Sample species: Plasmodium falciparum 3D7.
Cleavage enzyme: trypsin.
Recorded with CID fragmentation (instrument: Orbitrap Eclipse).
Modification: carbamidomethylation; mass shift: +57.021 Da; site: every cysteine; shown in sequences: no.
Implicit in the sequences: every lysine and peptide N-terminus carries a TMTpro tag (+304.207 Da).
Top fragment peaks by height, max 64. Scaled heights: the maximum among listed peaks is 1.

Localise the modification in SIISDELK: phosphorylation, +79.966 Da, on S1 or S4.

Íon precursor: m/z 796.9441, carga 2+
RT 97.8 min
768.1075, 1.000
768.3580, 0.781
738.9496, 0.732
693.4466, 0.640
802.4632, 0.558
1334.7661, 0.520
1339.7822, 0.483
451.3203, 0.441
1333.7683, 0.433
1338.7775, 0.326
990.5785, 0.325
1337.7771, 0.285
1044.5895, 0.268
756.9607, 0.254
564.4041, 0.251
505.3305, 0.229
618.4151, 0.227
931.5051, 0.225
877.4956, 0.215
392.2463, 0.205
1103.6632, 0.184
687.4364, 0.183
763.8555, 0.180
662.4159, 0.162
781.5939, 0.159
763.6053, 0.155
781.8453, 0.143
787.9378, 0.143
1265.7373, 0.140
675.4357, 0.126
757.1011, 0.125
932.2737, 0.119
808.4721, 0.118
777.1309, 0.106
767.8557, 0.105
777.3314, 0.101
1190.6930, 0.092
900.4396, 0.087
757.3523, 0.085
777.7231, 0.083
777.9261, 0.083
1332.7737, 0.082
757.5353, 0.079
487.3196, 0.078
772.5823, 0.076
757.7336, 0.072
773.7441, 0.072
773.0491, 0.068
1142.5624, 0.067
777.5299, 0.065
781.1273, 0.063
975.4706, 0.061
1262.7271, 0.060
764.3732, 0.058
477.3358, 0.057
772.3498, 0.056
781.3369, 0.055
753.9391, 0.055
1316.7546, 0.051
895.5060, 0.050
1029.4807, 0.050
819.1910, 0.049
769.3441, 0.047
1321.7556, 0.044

S4 is the site: SIIS[Phospho]DELK. A modification at S4 accounts for b1+ at 392.2463, b2+ at 505.3305 and b3+ at 618.4151, whereas one at S1 does not.

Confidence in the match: firm, 99%
Annotation: 392.25 = b1+, 451.32 = y1+, 477.34 = a2+, 487.32 = b2-H2O+, 505.33 = b2+, 564.40 = y2+, 618.42 = b3+, 675.44 = y3-H2O+, 687.44 = b4-H3PO4+, 693.45 = y3+, 787.94 = prec-H2O++, 802.46 = b5-H3PO4+, 808.47 = y4+, 877.50 = y5-H3PO4+, 900.44 = b5+, 931.51 = b6-H3PO4+, 975.47 = y5+, 990.58 = y6-H3PO4+, 1029.48 = b6+, 1044.59 = b7-H3PO4+, 1103.66 = y7-H3PO4+, 1142.56 = b7+